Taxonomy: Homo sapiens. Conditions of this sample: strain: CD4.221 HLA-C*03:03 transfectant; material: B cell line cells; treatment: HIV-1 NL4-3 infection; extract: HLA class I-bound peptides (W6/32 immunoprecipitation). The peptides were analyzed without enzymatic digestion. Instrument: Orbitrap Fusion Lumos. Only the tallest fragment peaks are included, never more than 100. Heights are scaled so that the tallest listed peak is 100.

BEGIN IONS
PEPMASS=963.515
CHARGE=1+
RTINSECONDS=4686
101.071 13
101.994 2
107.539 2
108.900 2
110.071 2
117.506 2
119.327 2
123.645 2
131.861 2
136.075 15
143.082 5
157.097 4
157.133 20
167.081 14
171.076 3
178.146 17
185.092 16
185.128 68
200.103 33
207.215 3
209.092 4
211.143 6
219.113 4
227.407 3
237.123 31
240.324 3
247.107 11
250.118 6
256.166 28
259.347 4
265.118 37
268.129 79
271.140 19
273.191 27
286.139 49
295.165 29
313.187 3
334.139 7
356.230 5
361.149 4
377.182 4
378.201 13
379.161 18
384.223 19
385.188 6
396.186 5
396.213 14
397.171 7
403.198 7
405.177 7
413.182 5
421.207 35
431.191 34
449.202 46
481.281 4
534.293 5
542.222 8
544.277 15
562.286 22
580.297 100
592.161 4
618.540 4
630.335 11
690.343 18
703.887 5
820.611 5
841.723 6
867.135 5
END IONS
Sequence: LAAQPSTYL
Est. probability: 99%
Could also be: none
Modified residues: none
Molecular formula: C44H70N10O14
Bond coverage: 6 of 8
Protein match: Retinol dehydrogenase 13 (RDH13, Q8NBN7)
Protein positions: 266-274
Organism: Homo sapiens
Measured neutral mass: 962.508 Da
Order not shown by the fragments: L1-A2, Y8-L9
What each peak is:
- Imm-Q, 101.071
- Imm-Y, 136.075
- a2, 157.133
- b2, 185.128
- b3, 256.166
- PST-H2O internal, 268.129
- AAQ internal, 271.140
- PST internal, 286.139
- y2, 295.165
- a4, 356.230
- y3-H2O, 378.201
- b4, 384.223
- y3, 396.213
- PSTY internal, 449.202
- b5, 481.281
- y5-H2O, 562.286
- y5, 580.297
- y6-H2O, 690.343